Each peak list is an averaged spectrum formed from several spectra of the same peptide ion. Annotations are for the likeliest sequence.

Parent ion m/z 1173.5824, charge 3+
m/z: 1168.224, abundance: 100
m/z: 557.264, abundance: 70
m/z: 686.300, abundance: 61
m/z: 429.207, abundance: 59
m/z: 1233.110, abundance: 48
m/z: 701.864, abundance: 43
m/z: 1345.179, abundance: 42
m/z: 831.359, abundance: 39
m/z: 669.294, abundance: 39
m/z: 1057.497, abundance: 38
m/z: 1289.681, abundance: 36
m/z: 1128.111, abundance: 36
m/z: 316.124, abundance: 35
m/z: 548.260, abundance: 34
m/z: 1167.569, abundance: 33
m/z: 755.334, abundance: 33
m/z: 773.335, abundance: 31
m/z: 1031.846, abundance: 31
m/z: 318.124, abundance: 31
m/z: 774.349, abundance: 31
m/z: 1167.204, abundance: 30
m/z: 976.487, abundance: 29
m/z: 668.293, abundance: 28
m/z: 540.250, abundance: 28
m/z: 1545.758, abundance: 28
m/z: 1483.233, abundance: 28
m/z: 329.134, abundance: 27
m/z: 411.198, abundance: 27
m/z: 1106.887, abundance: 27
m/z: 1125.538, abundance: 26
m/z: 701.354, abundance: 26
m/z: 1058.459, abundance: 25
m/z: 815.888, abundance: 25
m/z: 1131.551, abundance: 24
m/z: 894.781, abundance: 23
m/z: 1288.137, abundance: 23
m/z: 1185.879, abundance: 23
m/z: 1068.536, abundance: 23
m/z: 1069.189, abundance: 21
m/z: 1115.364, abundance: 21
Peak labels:
b(2): 316.124
b(3)-H2O: 411.198
b(3): 429.207
b(4)-NH3: 540.250
y(4): 548.260
b(4): 557.264
b(5)-H2O: 668.293
b(5)-NH3: 669.294
b(5): 686.300
y(12)++: 701.354
y(12)++ isotope: 701.864
b(6)-H2O: 755.334
b(6): 773.335
b(6) isotope: 774.349
y(15)++: 815.888
y(8): 976.487
b(9): 1057.497
y(29)+++: 1068.536
y(20)++: 1125.538
precursor-H2O+++: 1167.569
y(23)++: 1288.137
y(24)++: 1345.179
y(28)++: 1545.758
Candidate: EWLQESGNLLVLFEETGGDPSQISLEVHYTK
Probability: 0.90
Modified residues: none
Formula: C158H240N38O53
Theoretical neutral mass: 3517.7253 Da
Residues the ladder does not order: E1-W2, L10-V11, L12-T16, G17-D19, P20-I23, S24-V27, H28-K31

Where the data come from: Species of origin: Zea mays. Precursor fragmentation: CID.